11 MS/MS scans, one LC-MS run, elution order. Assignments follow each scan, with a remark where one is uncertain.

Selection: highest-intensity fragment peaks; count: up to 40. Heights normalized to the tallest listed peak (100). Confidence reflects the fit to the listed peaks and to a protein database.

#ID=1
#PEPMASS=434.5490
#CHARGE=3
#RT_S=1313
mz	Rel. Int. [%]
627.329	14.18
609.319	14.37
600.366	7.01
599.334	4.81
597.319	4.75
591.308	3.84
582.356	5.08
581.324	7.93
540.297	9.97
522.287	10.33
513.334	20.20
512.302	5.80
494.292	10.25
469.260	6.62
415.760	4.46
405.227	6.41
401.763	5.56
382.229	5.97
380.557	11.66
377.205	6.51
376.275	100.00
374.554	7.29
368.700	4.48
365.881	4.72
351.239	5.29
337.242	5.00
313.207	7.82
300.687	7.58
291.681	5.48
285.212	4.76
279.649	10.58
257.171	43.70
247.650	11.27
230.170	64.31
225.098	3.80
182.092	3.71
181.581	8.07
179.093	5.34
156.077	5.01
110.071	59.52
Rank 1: (+229.16)-M(+15.99)S(+79.97)SASHK(+229.16) (70%); else (+229.16)-M(+15.99)SS(+79.97)ASHK(+229.16) (20%)
Localization is not certain.
Measured neutral mass: 1300.625 Da
Fragment assignments for the leading candidate: 110.071 is immonium H, 225.098 is int(SH), 230.170 is tag ion, 257.171 is y2++, 291.681 is y3-H2O++, 300.687 is y3++, 376.275 is y1+, 377.205 is b1+, 513.334 is y2+, 582.356 is y3-H2O+, 600.366 is y3+

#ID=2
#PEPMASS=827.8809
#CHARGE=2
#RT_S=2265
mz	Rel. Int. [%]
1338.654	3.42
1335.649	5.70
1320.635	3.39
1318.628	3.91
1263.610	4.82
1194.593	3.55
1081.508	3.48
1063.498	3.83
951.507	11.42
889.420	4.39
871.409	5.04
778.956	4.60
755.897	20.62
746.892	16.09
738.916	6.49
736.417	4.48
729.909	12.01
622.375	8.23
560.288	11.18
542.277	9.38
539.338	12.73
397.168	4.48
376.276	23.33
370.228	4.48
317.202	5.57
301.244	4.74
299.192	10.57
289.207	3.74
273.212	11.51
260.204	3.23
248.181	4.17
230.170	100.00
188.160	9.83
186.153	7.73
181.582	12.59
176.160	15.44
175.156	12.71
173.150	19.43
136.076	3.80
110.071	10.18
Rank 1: (+229.16)-S(+79.97)AGDTNNM(+15.99)YK(+229.16) (55%); else (+229.16)-SAGDT(+79.97)NNM(+15.99)YK(+229.16) (30%)
Localization is not certain.
Measured neutral mass: 1653.747 Da
Fragment assignments for the leading candidate: 136.076 is immonium Y, 230.170 is tag ion, 370.228 is b2-H3PO4+, 376.276 is y1+, 397.168 is b1+, 539.338 is y2+, 542.277 is b4-H3PO4+, 622.375 is y3-CH4SO+, 736.417 is y4-CH4SO+, 871.409 is b7-H3PO4+, 951.507 is y6-CH4SO+, 1194.593 is y9-CH4SO+

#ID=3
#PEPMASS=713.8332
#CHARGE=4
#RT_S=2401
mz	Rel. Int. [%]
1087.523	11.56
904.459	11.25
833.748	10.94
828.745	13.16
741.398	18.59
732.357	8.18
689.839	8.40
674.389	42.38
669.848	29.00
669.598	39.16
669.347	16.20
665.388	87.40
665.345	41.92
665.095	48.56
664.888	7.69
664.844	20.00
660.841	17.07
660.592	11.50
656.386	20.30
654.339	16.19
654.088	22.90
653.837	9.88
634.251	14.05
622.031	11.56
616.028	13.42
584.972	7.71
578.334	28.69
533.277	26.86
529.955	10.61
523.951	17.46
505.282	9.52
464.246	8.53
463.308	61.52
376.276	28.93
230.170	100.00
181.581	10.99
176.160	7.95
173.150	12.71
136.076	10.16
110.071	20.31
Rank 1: (+229.16)-SSEHTRTS(+79.97)K(+229.16)DNS(+79.97)YYDSK(+229.16) (55%); else (+229.16)-SSEHTRT(+79.97)SK(+229.16)DNS(+79.97)YYDSK(+229.16) (25%); else (+229.16)-SSEHT(+79.97)RTSK(+229.16)DNS(+79.97)YYDSK(+229.16) (5%); else (+229.16)-SSEHTRT(+79.97)S(+79.97)K(+229.16)DNSYYDSK(+229.16) (5%)
Localization is not certain.
Measured neutral mass: 2851.304 Da
Fragment assignments for the leading candidate: 110.071 is immonium H, 136.076 is immonium Y, 230.170 is tag ion, 376.276 is y1+, 463.308 is y2+, 464.246 is b6++, 505.282 is a3+, 533.277 is b3+, 578.334 is y3+, 741.398 is y4+, 904.459 is y5+, 1087.523 is y7-H3PO4+

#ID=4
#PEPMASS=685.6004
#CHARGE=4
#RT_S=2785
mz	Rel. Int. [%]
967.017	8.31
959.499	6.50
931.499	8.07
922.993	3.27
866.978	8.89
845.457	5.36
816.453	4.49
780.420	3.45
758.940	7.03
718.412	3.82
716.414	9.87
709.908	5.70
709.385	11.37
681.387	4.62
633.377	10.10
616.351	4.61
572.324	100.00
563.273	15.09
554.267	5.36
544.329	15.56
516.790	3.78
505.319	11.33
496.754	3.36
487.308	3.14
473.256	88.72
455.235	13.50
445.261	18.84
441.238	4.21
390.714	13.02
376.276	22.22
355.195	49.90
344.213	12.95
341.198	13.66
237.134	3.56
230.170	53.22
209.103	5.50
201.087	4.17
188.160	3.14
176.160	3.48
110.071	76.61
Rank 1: (+229.16)-NEVHAETDVTK(+229.16)NET(+79.97)QEK(+229.16) (95%)
Measured neutral mass: 2738.372 Da
Stretches of unproven order: T7-D8, V9-T14
Fragment assignments: 110.071 is immonium H, 201.087 is int(AE), 209.103 is int(HA), 230.170 is tag ion, 237.134 is int(VH), 344.213 is b1+, 355.195 is b4++, 376.276 is y1+, 390.714 is b5++, 445.261 is a2+, 455.235 is b6++, 473.256 is b2+, 487.308 is y2-H2O+, 496.754 is b7-H2O++, 505.319 is y2+, 544.329 is a3+, 554.267 is b8-H2O++, 563.273 is b8++, 572.324 is b3+, 616.351 is y3-NH3+, 633.377 is y3+, 681.387 is a4+, 709.385 is b4+, 716.414 is y4-H3PO4+, 758.940 is y9-H3PO4++, 780.420 is b5+, 816.453 is y10-H3PO4++, 845.457 is y5-H3PO4+, 866.978 is y11-H3PO4++, 931.499 is y12-H3PO4++, 959.499 is y6-H3PO4+, 967.017 is y13-H3PO4++

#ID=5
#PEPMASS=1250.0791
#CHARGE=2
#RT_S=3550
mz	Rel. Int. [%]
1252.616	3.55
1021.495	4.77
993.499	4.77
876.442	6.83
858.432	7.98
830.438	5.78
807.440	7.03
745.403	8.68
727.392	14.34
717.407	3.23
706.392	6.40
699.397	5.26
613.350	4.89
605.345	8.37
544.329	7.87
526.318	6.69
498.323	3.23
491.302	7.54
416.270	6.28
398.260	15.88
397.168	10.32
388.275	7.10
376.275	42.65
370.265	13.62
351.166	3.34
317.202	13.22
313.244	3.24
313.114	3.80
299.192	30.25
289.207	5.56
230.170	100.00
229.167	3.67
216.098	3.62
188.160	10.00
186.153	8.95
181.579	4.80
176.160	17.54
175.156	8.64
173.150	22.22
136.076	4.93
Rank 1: (+229.16)-SVQS(+79.97)NMYQTNTETTNDK(+229.16) (45%); else (+229.16)-S(+79.97)VQSNMYQTNTETTNDK(+229.16) (20%); else (+229.16)-SVQSNMY(+79.97)QTNTETTNDK(+229.16) (20%); else (+229.16)-SVQSNMYQT(+79.97)NTETTNDK(+229.16) (5%)
Localization is not certain.
Measured neutral mass: 2498.144 Da
Fragment assignments for the leading candidate: 136.076 is immonium Y, 230.170 is tag ion, 289.207 is a1+, 317.202 is b1+, 376.275 is y1+, 388.275 is a2+, 398.260 is b2-H2O+, 416.270 is b2+, 491.302 is y2+, 526.318 is b3-H2O+, 544.329 is b3+, 605.345 is y3+, 613.350 is b4-H3PO4+, 706.392 is y4+, 727.392 is b5-H3PO4+, 807.440 is y5+, 858.432 is b6-H3PO4+, 1021.495 is b7-H3PO4+, 1252.616 is y9+

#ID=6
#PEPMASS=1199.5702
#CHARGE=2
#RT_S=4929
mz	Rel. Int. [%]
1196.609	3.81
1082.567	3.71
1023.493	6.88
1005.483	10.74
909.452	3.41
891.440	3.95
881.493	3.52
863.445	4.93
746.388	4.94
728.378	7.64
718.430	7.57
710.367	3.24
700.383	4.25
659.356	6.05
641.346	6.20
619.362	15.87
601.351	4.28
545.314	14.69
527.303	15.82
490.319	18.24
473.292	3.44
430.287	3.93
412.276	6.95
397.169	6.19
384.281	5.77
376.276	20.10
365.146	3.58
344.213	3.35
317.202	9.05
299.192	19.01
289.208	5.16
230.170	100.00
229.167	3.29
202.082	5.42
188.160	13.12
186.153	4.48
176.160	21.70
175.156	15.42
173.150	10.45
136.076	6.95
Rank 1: (+229.16)-SLDNS(+79.97)YNVNSNYVENK(+229.16) (55%); else (+229.16)-SLDNSYNVNS(+79.97)NYVENK(+229.16) (35%); else (+229.16)-S(+79.97)LDNSYNVNSNYVENK(+229.16) (5%)
Localization is not certain.
Measured neutral mass: 2397.126 Da
Fragment assignments for the leading candidate: 136.076 is immonium Y, 202.082 is int(NS), 230.170 is tag ion, 289.208 is a1+, 317.202 is b1+, 365.146 is int(SNY), 376.276 is y1+, 412.276 is b2-H2O+, 430.287 is b2+, 473.292 is y2-NH3+, 490.319 is y2+, 527.303 is b3-H2O+, 545.314 is b3+, 601.351 is y3-H2O+, 619.362 is y3+, 641.346 is b4-H2O+, 659.356 is b4+, 718.430 is y4+, 728.378 is b5-H3PO4+, 881.493 is y5+, 891.440 is b6-H3PO4+, 1005.483 is b7-H3PO4+, 1082.567 is y7+, 1196.609 is y8+

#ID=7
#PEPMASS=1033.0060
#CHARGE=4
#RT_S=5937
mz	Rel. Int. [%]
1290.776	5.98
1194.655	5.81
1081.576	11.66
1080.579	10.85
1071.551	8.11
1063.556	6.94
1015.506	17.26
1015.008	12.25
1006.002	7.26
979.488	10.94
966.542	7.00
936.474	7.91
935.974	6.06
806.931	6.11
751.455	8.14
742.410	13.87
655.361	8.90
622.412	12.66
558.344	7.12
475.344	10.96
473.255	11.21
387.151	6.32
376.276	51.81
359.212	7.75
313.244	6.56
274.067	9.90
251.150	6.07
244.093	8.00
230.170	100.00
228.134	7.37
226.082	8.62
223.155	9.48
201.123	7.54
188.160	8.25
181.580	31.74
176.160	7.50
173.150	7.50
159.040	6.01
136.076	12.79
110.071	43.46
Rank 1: (+229.16)-ENIS(+79.97)IEK(+229.16)NDEEESAIQNTSEHINNTEFVK(+229.16) (99%)
Measured neutral mass: 4127.995 Da
Stretches of unproven order: I3-I22, N24-T25
Fragment assignments: 110.071 is immonium H, 223.155 is int(HI-CO), 228.134 is int(NI), 230.170 is tag ion, 251.150 is int(HI), 359.212 is b1+, 376.276 is y1+, 473.255 is b2+, 475.344 is y2+, 558.344 is a3+, 622.412 is y3+, 655.361 is b4-H3PO4+, 742.410 is b9-H3PO4++, 751.455 is y4+, 806.931 is b10-H3PO4++, 935.974 is b12-H3PO4++, 936.474 is y14-H2O++, 966.542 is y6+, 979.488 is b13-H3PO4++, 1015.008 is b14-H3PO4++, 1015.506 is b14-H3PO4++ 13C, 1063.556 is y7-NH3+, 1071.551 is b15-H3PO4++, 1080.579 is y7+, 1081.576 is y7+ 13C

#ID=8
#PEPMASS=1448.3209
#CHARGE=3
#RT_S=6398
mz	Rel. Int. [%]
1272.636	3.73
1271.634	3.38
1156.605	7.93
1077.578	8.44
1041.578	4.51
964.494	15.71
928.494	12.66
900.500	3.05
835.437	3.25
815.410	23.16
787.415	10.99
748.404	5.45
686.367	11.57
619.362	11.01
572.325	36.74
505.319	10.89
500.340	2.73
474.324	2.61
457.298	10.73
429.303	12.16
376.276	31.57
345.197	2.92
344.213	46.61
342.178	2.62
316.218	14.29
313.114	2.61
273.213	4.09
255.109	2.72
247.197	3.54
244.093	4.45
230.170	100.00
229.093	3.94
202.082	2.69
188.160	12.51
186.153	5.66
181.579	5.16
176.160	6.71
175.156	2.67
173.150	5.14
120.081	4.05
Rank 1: (+229.16)-NIDNELIDDRYNESNNNC(+57.02)SETSNNLLFS(+79.97)ENEK(+229.16) (75%)
Measured neutral mass: 4341.941 Da
Fragment assignments: 120.081 is immonium F, 202.082 is int(SN), 229.093 is int(NN), 230.170 is tag ion, 244.093 is int(NE), 316.218 is a1+, 342.178 is int(NNL), 344.213 is b1+, 376.276 is y1+, 429.303 is a2+, 457.298 is b2+, 505.319 is y2+, 572.325 is b3+, 619.362 is y3+, 686.367 is b4+, 748.404 is y4+, 787.415 is a5+, 815.410 is b5+, 900.500 is a6+, 928.494 is b6+, 964.494 is y6-H3PO4+, 1041.578 is b7+, 1077.578 is y7-H3PO4+, 1156.605 is b8+, 1271.634 is b9+, 1272.636 is b9+ 13C

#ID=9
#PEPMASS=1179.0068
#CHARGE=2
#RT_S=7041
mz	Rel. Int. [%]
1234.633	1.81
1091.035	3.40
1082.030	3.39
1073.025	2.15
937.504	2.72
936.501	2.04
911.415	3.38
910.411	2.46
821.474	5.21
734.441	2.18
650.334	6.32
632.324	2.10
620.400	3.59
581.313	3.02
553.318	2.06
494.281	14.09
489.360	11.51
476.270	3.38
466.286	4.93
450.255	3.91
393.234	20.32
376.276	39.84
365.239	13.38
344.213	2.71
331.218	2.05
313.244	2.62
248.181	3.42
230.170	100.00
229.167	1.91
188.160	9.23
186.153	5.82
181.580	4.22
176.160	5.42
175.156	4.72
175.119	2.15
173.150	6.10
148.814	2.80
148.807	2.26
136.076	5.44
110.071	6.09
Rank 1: (+229.16)-YTSS(+79.97)Y(+79.97)DSLDDSNMIK(+229.16) (40%); else (+229.16)-YTSS(+79.97)YDS(+79.97)LDDSNMIK(+229.16) (40%); else (+229.16)-YTSSY(+79.97)DS(+79.97)LDDSNMIK(+229.16) (15%)
Localization is not certain.
Measured neutral mass: 2355.999 Da
Fragment assignments for the leading candidate: 136.076 is immonium Y, 230.170 is tag ion, 365.239 is a1+, 376.276 is y1+, 393.234 is b1+, 466.286 is a2+, 476.270 is b2-H2O+, 489.360 is y2+, 494.281 is b2+, 553.318 is a3+, 581.313 is b3+, 620.400 is y3+, 650.334 is b4-H3PO4+, 734.441 is y4+, 821.474 is y5+, 936.501 is y6+

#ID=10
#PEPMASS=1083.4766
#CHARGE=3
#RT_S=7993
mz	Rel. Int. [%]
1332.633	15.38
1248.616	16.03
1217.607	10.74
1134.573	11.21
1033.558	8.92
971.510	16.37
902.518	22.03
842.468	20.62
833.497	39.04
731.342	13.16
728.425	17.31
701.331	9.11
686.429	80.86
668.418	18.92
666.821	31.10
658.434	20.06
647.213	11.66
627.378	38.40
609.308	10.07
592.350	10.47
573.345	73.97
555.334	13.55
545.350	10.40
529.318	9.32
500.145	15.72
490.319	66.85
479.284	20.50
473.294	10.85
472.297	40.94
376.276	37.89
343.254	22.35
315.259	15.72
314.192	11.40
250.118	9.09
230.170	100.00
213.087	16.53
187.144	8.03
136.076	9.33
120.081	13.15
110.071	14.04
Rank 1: (+229.16)-IETIFS(+79.97)MS(+79.97)DDEETINYENTHNK(+229.16) (50%); else (+229.16)-IETIFS(+79.97)MSDDEET(+79.97)INYENTHNK(+229.16) (25%); else (+229.16)-IETIFSMS(+79.97)DDEET(+79.97)INYENTHNK(+229.16) (20%)
Localization is not certain.
Measured neutral mass: 3247.408 Da
Fragment assignments for the leading candidate: 110.071 is immonium H, 120.081 is immonium F, 136.076 is immonium Y, 230.170 is tag ion, 314.192 is y3++, 315.259 is a1+, 343.254 is b1+, 376.276 is y1+, 472.297 is b2+, 473.294 is y2-NH3+, 490.319 is y2+, 545.350 is a3+, 555.334 is b3-H2O+, 573.345 is b3+, 627.378 is y3+, 658.434 is a4+, 668.418 is b4-H2O+, 686.429 is b4+, 728.425 is y4+, 833.497 is b5+, 842.468 is y5+, 902.518 is b6-H3PO4+, 971.510 is y6+, 1033.558 is b7-H3PO4+, 1134.573 is y7+, 1248.616 is y8+

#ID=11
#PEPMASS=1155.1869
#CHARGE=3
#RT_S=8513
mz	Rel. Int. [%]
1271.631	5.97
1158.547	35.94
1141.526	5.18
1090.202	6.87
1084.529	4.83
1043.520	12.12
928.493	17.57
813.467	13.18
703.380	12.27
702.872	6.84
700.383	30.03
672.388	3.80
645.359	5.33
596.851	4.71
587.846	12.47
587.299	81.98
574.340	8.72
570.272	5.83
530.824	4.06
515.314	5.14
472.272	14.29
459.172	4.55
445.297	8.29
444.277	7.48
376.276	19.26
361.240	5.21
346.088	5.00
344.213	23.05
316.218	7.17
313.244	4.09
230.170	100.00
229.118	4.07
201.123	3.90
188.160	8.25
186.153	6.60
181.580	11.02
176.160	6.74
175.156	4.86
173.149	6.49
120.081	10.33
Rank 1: (+229.16)-NQDLLDDDIFNFS(+79.97)DDDNK(+229.16)EES(+79.97)K(+229.16) (99%)
Measured neutral mass: 3462.539 Da
Stretches of unproven order: F10-S21
Fragment assignments: 120.081 is immonium F, 201.123 is int(DL-CO), 229.118 is int(DL), 230.170 is tag ion, 316.218 is a1+, 344.213 is b1+, 346.088 is int(DDD), 376.276 is y1+, 444.277 is a2+, 445.297 is y2-H3PO4+, 459.172 is int(LDDD), 472.272 is b2+, 530.824 is y5-H3PO4++, 570.272 is b3-NH3+, 574.340 is y3-H3PO4+, 587.299 is b3+, 587.846 is y6-H3PO4++, 645.359 is y7-H3PO4++, 672.388 is a4+, 700.383 is b4+, 702.872 is y8-H3PO4++, 703.380 is y4-H3PO4+, 813.467 is b5+, 928.493 is b6+, 1043.520 is b7+, 1141.526 is b8-NH3+, 1158.547 is b8+, 1271.631 is b9+

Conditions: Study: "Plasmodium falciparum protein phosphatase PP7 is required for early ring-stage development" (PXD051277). Sample species: Plasmodium falciparum 3D7. Sample details: strain: 3D7 DiCre PP7-HA:loxP; material: schizonts (saponin-lysed parasite pellet); medium: RPMI 1640 with Albumax II in human erythrocytes; extract: SMOAC phosphopeptide enrichment, basic reversed-phase fractionation; tmt channels: vehicle (DMSO) vs rapamycin-induced PP7 disruption, 5 each; fraction: fraction 4. Digestion enzyme: trypsin. Measured on Orbitrap Eclipse (HCD).